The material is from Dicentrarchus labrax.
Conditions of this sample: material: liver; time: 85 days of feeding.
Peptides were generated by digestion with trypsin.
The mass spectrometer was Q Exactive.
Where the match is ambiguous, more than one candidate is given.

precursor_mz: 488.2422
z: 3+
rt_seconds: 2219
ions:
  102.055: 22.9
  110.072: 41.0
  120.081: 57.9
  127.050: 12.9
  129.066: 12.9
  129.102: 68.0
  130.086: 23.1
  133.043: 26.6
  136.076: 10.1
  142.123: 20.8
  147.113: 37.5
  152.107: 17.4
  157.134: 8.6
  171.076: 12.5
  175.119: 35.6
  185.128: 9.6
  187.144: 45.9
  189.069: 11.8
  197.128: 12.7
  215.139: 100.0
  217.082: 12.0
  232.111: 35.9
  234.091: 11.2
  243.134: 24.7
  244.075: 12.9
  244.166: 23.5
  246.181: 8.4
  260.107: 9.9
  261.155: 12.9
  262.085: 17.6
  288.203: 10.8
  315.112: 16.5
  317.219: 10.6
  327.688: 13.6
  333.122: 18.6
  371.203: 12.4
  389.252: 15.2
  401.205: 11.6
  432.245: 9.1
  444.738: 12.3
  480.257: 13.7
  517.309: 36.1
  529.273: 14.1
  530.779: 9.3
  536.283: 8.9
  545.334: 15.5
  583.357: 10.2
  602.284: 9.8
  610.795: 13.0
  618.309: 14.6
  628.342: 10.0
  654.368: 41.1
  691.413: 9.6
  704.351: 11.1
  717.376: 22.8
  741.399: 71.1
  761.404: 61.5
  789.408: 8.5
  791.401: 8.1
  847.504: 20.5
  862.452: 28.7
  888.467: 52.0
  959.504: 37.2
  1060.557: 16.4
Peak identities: 102.055 (immonium E), 110.072 (immonium H), 120.081 (immonium F), 133.043 (immonium C(cam)), 175.119 (y1), 215.139 (a2), 234.091 (internal-C[Carbamidomethyl]T-CO), 243.134 (b2), 244.075 (internal-C[Carbamidomethyl]T-H2O), 262.085 (internal-C[Carbamidomethyl]T), 288.203 (y2), 315.112 (internal-C[Carbamidomethyl]TA-H2O), 327.688 (y5(2+)), 333.122 (internal-C[Carbamidomethyl]TA), 371.203 (y6(2+)), 389.252 (y3), 444.738 (y7(2+)), 480.257 (y8(2+)), 517.309 (y4), 530.779 (y9(2+)), 602.284 (y10-NH3(2+)), 610.795 (y10(2+)), 654.368 (y5), 741.399 (y6), 888.467 (y7), 959.504 (y8), 1060.557 (y9)
Proposed peptide: LEC[Carbamidomethyl]TAFSHQTLR
ID confidence: 0.99
Modified residues: carbamidomethylation on C3
Theoretical neutral mass: 1461.7034 Da
Mass error: +0.9 ppm
Bonds covered: 10 of 11
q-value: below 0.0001
Observed mass: 1461.705 Da